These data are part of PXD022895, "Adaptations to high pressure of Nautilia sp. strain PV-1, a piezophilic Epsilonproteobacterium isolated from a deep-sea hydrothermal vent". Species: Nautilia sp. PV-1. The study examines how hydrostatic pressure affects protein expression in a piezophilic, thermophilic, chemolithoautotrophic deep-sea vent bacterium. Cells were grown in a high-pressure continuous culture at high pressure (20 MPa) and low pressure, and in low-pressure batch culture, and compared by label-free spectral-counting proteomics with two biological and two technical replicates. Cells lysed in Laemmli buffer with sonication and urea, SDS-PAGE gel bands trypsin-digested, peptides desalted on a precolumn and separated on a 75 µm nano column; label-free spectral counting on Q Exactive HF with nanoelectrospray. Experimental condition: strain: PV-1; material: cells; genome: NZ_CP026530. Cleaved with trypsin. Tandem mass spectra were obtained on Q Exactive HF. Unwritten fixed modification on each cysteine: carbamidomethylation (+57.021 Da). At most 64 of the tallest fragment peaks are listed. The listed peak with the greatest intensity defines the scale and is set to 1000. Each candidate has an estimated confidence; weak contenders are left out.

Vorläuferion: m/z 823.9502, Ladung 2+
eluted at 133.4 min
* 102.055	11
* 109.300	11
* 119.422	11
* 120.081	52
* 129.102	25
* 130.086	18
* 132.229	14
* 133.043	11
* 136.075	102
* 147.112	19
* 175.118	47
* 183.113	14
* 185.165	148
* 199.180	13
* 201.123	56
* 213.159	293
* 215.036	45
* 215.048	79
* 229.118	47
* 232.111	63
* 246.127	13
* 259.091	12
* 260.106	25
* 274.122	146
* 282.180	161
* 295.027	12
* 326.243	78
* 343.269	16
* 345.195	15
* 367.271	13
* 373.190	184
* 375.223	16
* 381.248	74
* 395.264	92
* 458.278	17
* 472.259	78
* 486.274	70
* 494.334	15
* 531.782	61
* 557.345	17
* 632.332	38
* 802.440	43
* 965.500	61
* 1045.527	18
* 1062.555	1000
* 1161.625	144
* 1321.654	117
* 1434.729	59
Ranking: {"IVICVPYGLTQVER": "very high, 99%"}
Modified residues: only the fixed ones
Formula: C74H123N19O21S
Matched intensity: 80%
Cleavages seen: 8 of 13
Source protein: Cell shape-determining protein MreB (mreB, B9L774)
Observed mass: 1645.886 Da
Residues the ladder does not order: I1-V2, G8-L9, T10-E13
Fragment ions:
Imm-E 102.055
Imm-C(cam) 133.043
Imm-Y 136.075
y1 175.118
a2 185.165
internal-VE-CO 201.123
b2 213.159
internal-VE 229.118
internal-CV-CO 232.111
internal-IC-CO 246.127
internal-CV 260.106
internal-IC 274.122
b3 326.243
internal-VIC 373.190
a4 458.278
internal-VICV 472.259
b4 486.274
y9(2+) 531.782
y5 632.332
y7 802.440
y8 965.500
y9-NH3 1045.527
y9 1062.555
y10 1161.625
y11 1321.654
y12 1434.729